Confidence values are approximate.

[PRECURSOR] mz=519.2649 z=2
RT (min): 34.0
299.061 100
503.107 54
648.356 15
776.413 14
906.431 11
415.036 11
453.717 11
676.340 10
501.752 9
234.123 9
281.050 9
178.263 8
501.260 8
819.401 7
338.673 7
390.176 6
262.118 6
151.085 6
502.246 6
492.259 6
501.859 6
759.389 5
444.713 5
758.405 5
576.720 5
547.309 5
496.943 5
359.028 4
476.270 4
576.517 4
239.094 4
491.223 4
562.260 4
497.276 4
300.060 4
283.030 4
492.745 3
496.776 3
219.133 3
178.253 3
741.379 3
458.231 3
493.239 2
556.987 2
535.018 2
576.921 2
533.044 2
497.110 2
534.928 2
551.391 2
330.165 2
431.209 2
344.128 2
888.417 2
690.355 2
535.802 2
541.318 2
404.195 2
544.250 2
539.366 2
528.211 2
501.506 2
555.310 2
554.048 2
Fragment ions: y2 +SL at 219.133, y4 +KE at 476.270, y5 +A at 547.309, y6 +T at 648.356, y7 +Q at 776.413, b2 +NF at 262.118, b3 +Q at 390.176, b4 +T at 491.223, b5 +A at 562.260, b6 +K at 690.355, b7 +E at 819.401, b8 +S at 906.431, b8++ at 453.717, y3-H2O at 330.165, y7-H2O at 758.405, y7-NH3 at 759.389, b5-H2O at 544.250, b8-H2O at 888.417, b8-H2O++ at 444.713, a2 at 234.123
Best hit: NFQTAKESL
Estimated confidence: 99%
Mass error: -3.5 ppm | Share of listed intensity explained: 28% | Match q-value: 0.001 | Protein match: Intermembrane lipid transfer protein VPS13C (VPS13C, Q709C8) | Position in protein: 1206-1214

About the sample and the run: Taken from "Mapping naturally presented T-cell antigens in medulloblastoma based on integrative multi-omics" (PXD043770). Species of origin: Homo sapiens. The sample: material: brain tumor tissue; clinical group: medulloblastoma; extract: HLA class I immunoprecipitation (W6/32). The peptides were measured without protease digestion. Measured on Orbitrap Fusion Lumos (CID).